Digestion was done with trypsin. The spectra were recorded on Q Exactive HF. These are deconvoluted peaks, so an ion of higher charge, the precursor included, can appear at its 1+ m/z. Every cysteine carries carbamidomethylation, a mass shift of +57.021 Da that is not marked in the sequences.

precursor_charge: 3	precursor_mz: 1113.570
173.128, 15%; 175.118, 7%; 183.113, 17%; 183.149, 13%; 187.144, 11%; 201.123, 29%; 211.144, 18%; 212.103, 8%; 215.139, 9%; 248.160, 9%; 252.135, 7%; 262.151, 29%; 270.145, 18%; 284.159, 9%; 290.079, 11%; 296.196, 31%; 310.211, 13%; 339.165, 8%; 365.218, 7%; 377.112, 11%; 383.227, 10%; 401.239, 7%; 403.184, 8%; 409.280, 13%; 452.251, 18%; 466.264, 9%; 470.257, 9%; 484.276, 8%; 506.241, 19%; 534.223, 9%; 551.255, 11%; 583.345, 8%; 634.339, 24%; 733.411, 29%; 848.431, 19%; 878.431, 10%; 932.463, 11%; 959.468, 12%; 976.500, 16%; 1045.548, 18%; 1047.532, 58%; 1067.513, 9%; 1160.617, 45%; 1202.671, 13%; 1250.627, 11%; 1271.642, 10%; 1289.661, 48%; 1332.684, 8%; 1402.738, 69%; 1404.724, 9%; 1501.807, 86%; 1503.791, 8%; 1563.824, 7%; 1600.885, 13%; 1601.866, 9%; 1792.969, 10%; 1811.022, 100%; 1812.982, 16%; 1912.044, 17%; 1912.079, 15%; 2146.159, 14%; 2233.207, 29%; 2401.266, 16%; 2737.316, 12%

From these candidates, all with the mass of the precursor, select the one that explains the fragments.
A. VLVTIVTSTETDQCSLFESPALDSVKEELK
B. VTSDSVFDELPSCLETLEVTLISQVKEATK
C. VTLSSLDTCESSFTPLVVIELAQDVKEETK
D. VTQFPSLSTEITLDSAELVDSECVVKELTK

C, which is VTLSSLDTCESSFTPLVVIELAQDVKEETK. Tally of matched b and y ions: 1 for A, 3 for B, 18 for C and 2 for D.

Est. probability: 99%
What each peak is: a2+ 173.128 | b2-H2O+ 183.113 | int. PL-CO 183.149 | int. TL-CO 187.144 | b2+ 201.123 | int. PL 211.144 | int. TL 215.139 | y2+ 248.160 | int. CE 290.079 | b3-H2O+ 296.196 | int. PLV 310.211 | int. DTC 377.112 | b4-H2O+ 383.227 | b4+ 401.239 | int. SSLD 403.184 | int. PLVV 409.280 | b5-H2O+ 470.257 | y4+ 506.241 | b6-H2O+ 583.345 | y5+ 634.339 | y6+ 733.411 | y7+ 848.431 | y8+ 976.500 | y9+ 1047.532 | y10+ 1160.617 | y11-H2O+ 1271.642 | y11+ 1289.661 | y12+ 1402.738 | y13+ 1501.807 | y14+ 1600.885 | y16+ 1811.022 | y17+ 1912.079 | y19+ 2146.159 | y20+ 2233.207